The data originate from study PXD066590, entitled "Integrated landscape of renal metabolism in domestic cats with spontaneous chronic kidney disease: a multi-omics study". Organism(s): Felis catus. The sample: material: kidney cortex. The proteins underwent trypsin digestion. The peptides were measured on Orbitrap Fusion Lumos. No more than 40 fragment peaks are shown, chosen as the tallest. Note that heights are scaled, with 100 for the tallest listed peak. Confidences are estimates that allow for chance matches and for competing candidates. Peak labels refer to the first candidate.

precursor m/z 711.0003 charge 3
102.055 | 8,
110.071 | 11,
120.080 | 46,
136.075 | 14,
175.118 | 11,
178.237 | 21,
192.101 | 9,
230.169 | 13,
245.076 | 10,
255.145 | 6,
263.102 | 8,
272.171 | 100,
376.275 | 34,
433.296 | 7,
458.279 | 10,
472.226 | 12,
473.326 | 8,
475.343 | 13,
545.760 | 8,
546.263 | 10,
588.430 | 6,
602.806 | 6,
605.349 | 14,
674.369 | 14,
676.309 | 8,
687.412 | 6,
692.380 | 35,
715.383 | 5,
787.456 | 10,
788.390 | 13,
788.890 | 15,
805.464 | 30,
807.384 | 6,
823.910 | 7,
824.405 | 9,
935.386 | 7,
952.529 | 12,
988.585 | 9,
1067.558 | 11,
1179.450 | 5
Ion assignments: 102.055 [imm. E], 120.080 [imm. F], 175.118 [y1], 230.169 [cleaved tag], 245.076 [int DE], 255.145 [y2-NH3], 263.102 [int FD], 272.171 [y2], 458.279 [b2], 605.349 [b3], 674.369 [b4-H2O], 676.309 [y6], 692.380 [b4], 787.456 [b5-H2O], 805.464 [b5], 935.386 [y9], 952.529 [b6], 1067.558 [b7], 1179.450 [y11]
Peptide: [+229.1629]-DLFSLFDESGDGTMDPR (firm, 99%)
Modified residues: a TMT 6/10/11-plex tag on the N-terminus
Error: +0.6 ppm
Matched intensity: 61%
Protein match: Lysophosphatidylcholine acyltransferase 1 (LPCAT1, A0ABI7VPJ7)
Species: Felis catus
Observed mass: 2129.979 Da